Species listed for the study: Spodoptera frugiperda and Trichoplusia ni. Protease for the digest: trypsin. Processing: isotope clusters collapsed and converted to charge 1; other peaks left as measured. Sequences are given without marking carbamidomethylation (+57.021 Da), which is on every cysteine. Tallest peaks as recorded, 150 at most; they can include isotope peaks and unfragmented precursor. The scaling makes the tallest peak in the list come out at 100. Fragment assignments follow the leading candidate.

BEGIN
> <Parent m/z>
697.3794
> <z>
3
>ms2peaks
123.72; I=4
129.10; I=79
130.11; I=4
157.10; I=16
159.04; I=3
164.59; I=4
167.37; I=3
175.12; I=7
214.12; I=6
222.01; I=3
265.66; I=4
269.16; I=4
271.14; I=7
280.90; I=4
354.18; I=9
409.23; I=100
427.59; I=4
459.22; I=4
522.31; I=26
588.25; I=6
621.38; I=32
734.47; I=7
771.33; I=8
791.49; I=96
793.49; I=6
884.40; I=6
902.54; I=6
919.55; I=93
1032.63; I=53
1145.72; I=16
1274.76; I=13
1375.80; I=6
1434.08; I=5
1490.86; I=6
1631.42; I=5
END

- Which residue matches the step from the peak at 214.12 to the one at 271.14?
  The two peaks differ by 57.02; this matches glycine (G), residue mass 57.02.

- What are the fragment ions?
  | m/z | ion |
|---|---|
| 175.12 | y1 +R |
| 409.23 | y3 +PH |
| 522.31 | y4 +I |
| 621.38 | y5 +V |
| 734.47 | y6 +L |
| 791.49 | y7 +G |
| 919.55 | y8 +Q |
| 1032.63 | y9 +I |
| 1145.72 | y10 +L |
| 1274.76 | y11 +E |
| 1375.80 | y12 +T |
| 1490.86 | y13 +D |
| 157.10 | b1 +(+43.01)-I |
| 214.12 | b2 +G |
| 271.14 | b3 +G |
| 354.18 | b4-H2O |
| 129.10 | a1 |
| 130.11 | a1 iso1 |

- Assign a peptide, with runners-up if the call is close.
  #1 (+43.01)-IGGTVEDTELIQGLVIPHR, probability 85%

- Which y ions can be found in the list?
  y1, y3, y4, y5, y6, y7, y8, y9, y10, y11, y12 and y13.